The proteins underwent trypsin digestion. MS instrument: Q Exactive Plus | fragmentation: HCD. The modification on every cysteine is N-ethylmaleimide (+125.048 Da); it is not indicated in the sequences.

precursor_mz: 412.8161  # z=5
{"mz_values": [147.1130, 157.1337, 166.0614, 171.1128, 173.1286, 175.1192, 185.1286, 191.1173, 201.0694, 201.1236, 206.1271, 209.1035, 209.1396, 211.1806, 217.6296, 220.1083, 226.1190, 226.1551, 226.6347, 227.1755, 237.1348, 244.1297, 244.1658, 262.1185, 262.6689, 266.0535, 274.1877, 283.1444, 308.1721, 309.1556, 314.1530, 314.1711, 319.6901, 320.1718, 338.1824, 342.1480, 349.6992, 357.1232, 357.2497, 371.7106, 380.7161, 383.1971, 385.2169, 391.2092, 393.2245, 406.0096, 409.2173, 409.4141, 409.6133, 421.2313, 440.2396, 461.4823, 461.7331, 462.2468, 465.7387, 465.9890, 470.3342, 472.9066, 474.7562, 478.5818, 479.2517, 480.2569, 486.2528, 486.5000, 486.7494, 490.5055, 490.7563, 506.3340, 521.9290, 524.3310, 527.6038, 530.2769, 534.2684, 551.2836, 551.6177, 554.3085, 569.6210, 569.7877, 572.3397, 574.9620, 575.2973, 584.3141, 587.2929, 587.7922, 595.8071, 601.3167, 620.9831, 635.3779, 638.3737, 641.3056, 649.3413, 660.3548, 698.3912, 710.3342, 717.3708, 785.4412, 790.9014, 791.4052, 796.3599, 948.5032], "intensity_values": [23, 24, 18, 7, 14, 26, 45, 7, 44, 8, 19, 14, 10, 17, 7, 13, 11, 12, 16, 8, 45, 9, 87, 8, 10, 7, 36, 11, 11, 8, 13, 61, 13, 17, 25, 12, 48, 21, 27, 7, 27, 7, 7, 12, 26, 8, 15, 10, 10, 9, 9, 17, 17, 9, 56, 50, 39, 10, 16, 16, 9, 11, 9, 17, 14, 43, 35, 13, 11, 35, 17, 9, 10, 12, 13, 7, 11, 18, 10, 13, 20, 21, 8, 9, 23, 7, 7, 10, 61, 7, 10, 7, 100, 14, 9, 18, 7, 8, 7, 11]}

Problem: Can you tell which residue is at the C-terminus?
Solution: Arginine, symbol R.

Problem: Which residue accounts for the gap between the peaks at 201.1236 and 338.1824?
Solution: It works out to 137.0588, which fits histidine (H) (residue mass 137.0589).

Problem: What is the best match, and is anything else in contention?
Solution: TVHAAFDKGGQYFNIHVR
Probability: 0.99

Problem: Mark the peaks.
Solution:
173.13  a2
175.12  y1
201.12  b2
206.13  y3^2+
262.67  y4^2+
274.19  y2
308.17  int. VHA
319.69  y5^2+
320.17  b3-18
338.18  b3
391.21  b4-18
393.22  y6^2+
409.22  b4
409.41  parent-17^5+
409.61  parent-17^5+ M+1
440.24  y11^3+
462.25  b5-18
474.76  y7^2+
478.58  y12^3+
480.26  b5
524.33  y4
527.60  y13^3+
530.28  y8-17^2+
551.28  y14^3+
551.62  y14^3+ M+1
574.96  y15^3+
575.30  y15^3+ M+1
587.29  y10-17^2+
587.79  y10-17^2+ M+1
595.81  y10^2+
638.37  y5
717.37  y12^2+
785.44  y6
790.90  y13^2+
791.41  y13^2+ M+1
948.50  y7
Likely interfering peptide: GACLLPK, 2+, precursor 413.73. Ions: y1 147.11, y2 244.17, b3 357.12, y3 357.25, y4 470.33, y5 698.39